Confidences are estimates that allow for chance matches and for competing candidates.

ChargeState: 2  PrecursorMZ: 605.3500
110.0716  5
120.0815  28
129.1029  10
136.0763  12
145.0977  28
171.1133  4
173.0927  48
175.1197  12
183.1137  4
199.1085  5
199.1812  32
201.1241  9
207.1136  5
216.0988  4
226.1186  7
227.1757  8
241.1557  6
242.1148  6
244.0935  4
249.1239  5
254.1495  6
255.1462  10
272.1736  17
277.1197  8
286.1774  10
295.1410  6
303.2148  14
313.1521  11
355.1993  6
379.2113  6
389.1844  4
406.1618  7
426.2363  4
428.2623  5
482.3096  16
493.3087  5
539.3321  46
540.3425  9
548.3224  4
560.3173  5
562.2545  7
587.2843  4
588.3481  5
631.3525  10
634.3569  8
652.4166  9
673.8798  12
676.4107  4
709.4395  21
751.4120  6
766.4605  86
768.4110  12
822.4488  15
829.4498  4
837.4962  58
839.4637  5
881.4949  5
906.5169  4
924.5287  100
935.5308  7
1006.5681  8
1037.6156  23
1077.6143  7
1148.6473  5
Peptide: TALSAGGLGPLPR 0.90
Modified residues: none
Formula: C53H92N16O16
Theoretical neutral mass: 1208.6877 Da
Explained intensity: 60%
Bond coverage: 10 of 12
Protein's organism: Homo sapiens
Measured neutral mass: 1208.685 Da
Fragment matches: y1 = 175.1197; y2 = 272.1736; y4 = 482.3096; y5 = 539.3321; y6 = 652.4166; y7 = 709.4395; y8 = 766.4605; y9 = 837.4962; y10 = 924.5287; y11 = 1037.6156; b2 = 173.0927; b3 = 286.1774; y2-NH3 = 255.1462; y10-H2O = 906.5169; b4-H2O = 355.1993; b5-H2O = 426.2363; a2 = 145.0977; internal-GL = 171.1133; internal-LS-H2O = 183.1137; internal-LS = 201.1241; internal-SAG = 216.0988

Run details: The biological source of the sample is Homo sapiens. How were the ions fragmented? By HCD.